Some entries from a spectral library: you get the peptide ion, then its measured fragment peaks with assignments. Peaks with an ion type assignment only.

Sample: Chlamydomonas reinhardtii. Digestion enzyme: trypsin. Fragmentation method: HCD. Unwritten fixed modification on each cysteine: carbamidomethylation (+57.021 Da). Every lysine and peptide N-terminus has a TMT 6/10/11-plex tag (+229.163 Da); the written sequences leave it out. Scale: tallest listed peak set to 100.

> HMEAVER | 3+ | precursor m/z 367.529
110.071:10 [imm(H)];
112.087:7 [imm(R-NH3)];
143.118:13 [int AV-CO];
157.108:4 [y1-H2O+];
158.092:15 [y1-NH3+];
171.112:8 [int AV];
173.092:2 [int EA-CO];
175.119:75 [y1+];
184.118:17 [b1++];
201.087:7 [int EA];
201.123:3 [int VE-CO];
229.118:7 [int VE];
230.170:100 [cleaved tag];
233.094:5 [int ME-CO];
261.089:5 [int ME];
287.134:18 [y2-NH3+];
304.161:19 [y2+];
314.159:5 [b3++];
332.126:4 [int MEA];
339.233:37 [a1+];
386.201:2 [y3-NH3+];
403.229:18 [y3+];
470.274:4 [a2+];
474.266:31 [y4+];
498.269:14 [b2+];
585.298:12 [y5-H2O+];
599.314:4 [a3+];
603.308:19 [y5+];
627.309:8 [b3+];
698.347:2 [b4+]
Confidence: 0.99

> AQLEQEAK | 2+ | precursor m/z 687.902
230.169:100 [cleaved tag];
273.211:26 [a1+];
301.206:48 [b1+];
371.191:3 [int QLE];
376.274:39 [y1+];
401.269:18 [a2+];
429.264:53 [b2+];
447.311:47 [y2+];
514.354:18 [a3+];
542.349:30 [b3+];
576.354:23 [y3+];
643.395:11 [a4+];
671.391:46 [b4+];
678.893:12 [precursor-H2O++];
704.410:32 [y4+];
771.452:5 [a5+];
799.449:31 [b5+];
815.446:4 [y5-H2O+];
833.452:26 [y5+];
900.497:13 [a6+];
928.491:42 [b6+];
946.535:19 [y6+];
999.529:13 [b7+];
1057.572:5 [y7-NH3+];
1074.599:19 [y7+]
Confidence: 0.99

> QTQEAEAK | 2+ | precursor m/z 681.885
230.169:100 [cleaved tag];
330.232:40 [a1+];
358.227:56 [b1+];
376.274:38 [y1+];
431.280:11 [a2+];
447.311:57 [y2+];
459.273:17 [b2+];
576.354:15 [y3+];
587.332:18 [b3+];
647.390:43 [y4+];
672.873:14 [precursor-H2O++];
673.369:36 [precursor-NH3++];
688.381:13 [a4+];
716.372:44 [b4+];
776.433:14 [y5+];
787.411:16 [b5+];
904.487:36 [y6+];
916.462:53 [b6+];
987.494:15 [b7+];
1005.536:43 [y7+]
Confidence: 0.99

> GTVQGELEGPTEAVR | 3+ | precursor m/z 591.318
112.087:10 [imm(R-NH3)];
155.081:8 [int GP];
158.092:12 [y1-NH3+];
169.060:5 [int GE-H2O];
171.112:8 [int AV];
175.118:54 [y1+];
187.071:19 [int GE];
201.086:3 [int EA];
215.138:11 [int EL-CO];
230.169:59 [cleaved tag];
243.133:12 [int EL];
256.128:3 [int GPT];
274.186:9 [y2+];
287.190:4 [b1+];
345.223:33 [y3+];
388.238:34 [b2+];
399.185:4 [int PTEA];
459.311:17 [a3+];
469.295:3 [b3-H2O+];
474.265:12 [y4+];
487.306:64 [b3+];
575.312:19 [y5+];
587.370:4 [a4+];
615.364:50 [b4+];
672.379:48 [b5+];
712.358:3 [y7-NH3+];
729.386:85 [y7+];
773.432:33 [a6+];
801.427:100 [b6+];
840.420:14 [y8-H2O+];
858.427:44 [y8+];
914.513:8 [b7+];
971.512:14 [y9+];
1043.556:4 [b8+];
1157.572:3 [y11+]
Confidence: 0.99

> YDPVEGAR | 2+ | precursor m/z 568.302
112.087:10 [imm(R-NH3)];
136.075:4 [imm(Y)];
158.092:22 [y1-NH3+];
175.118:69 [y1+];
229.128:6 [y2-NH3+];
230.169:42 [cleaved tag];
286.150:4 [y3-NH3+];
303.177:20 [y3+];
365.236:6 [a1+];
393.232:8 [b1+];
415.192:4 [y4-NH3+];
508.259:64 [b2+];
605.311:10 [b3+];
611.313:5 [y6-NH3+];
628.339:100 [y6+];
676.384:5 [a4+];
704.379:10 [b4+];
833.422:7 [b5+];
890.447:7 [b6+]
Confidence: 0.99

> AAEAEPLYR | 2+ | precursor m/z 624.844
112.087:5 [imm(R-NH3)];
136.075:29 [imm(Y)];
157.108:2 [y1-H2O+];
158.092:11 [y1-NH3+];
175.118:57 [y1+];
183.148:10 [int PL-CO];
201.086:6 [int AE];
211.143:13 [int PL];
227.102:3 [int EP];
230.169:38 [cleaved tag];
272.123:3 [int AEA];
273.211:13 [a1+];
298.139:2 [int AEP];
301.206:20 [b1+];
321.154:22 [y2-NH3+];
338.181:7 [y2+];
344.248:4 [a2+];
372.243:15 [b2+];
374.206:6 [int PLY];
434.239:3 [y3-NH3+];
473.290:7 [a3+];
501.285:39 [b3+];
530.307:2 [y4-H2O+];
531.290:25 [y4-NH3+];
544.328:6 [a4+];
548.317:76 [y4+];
572.322:44 [b4+];
615.836:3 [precursor-H2O++];
673.369:21 [a5+];
677.359:2 [y5+];
683.355:2 [b5-H2O+];
701.364:100 [b5+];
748.395:23 [y6+];
798.416:16 [b6+];
859.424:2 [y7-H2O+];
877.440:6 [y7+];
883.505:9 [a7+];
893.490:2 [b7-H2O+];
911.499:19 [b7+];
948.475:19 [y8+]
Confidence: 0.99